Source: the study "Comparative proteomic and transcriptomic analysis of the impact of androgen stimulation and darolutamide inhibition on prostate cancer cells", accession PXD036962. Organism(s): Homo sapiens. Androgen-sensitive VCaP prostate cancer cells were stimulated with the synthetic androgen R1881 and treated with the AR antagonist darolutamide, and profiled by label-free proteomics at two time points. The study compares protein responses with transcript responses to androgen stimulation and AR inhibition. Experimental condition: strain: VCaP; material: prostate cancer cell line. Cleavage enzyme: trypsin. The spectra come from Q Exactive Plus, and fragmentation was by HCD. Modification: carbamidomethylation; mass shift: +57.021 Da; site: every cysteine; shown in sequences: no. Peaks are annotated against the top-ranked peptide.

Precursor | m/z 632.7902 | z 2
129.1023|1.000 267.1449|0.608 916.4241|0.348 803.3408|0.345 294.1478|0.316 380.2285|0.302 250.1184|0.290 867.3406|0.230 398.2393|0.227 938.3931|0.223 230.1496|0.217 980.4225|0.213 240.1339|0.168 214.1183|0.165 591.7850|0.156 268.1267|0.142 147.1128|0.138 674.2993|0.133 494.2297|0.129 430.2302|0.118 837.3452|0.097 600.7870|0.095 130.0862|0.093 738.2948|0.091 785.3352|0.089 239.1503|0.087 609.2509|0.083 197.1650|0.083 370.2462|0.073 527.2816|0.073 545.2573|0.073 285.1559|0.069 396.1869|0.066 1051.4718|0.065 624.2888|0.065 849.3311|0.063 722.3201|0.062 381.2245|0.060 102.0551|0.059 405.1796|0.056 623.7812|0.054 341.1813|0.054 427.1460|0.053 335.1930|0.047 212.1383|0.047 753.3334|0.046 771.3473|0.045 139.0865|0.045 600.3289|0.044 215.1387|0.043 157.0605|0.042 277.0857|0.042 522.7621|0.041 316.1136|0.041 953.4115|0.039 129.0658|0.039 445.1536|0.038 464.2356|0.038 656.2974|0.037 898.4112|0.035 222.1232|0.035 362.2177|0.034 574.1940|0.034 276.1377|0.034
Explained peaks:
147.1128: y1 +K
294.1478: y2 +M(ox)
494.2297: y4 +AE
609.2509: y5 +D
738.2948: y6 +E
867.3406: y7 +E
980.4225: y8 +L
157.0605: b1 +(fo)-Q
285.1559: b2 +K
398.2393: b3 +L
527.2816: b4 +E
771.3473: b6 +ED
129.1023: y1-H2O
130.0862: y1-NH3
230.1496: y2-CH4SO
276.1377: y2-H2O
405.1796: y3-H2O
430.2302: y4-CH4SO
545.2573: y5-CH4SO
674.2993: y6-CH4SO
803.3408: y7-CH4SO
849.3311: y7-H2O
916.4241: y8-CH4SO
267.1449: b2-H2O
268.1267: b2-NH3
380.2285: b3-H2O
753.3334: b6-H2O
953.4115: b8-H2O
129.0658: a1
370.2462: a3
600.7870: p-CH4SO²⁺
623.7812: p-H2O²⁺
277.0857: internal-EM(ox)
316.1136: internal-EDA
445.1536: internal-EEDA
102.0551: Imm-E
624.2888: p-H2O²⁺ M+1
Peptide candidates:
- (fo)-QKLEEDAEM(ox)K - 90%
PTMs: formylation on the N-terminus and oxidation on M9; Calculated monoisotopic mass: 1263.5653 Da; Error: +0.4 ppm; Matched intensity: 72%; Bond coverage: 8 of 9; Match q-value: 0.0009; From protein: Lupus La protein (SSB, P05455); Residues: 215-224; Organism: Homo sapiens; Precursor neutral mass: 1263.566 Da; Order not fixed by the main ion series: A7-E8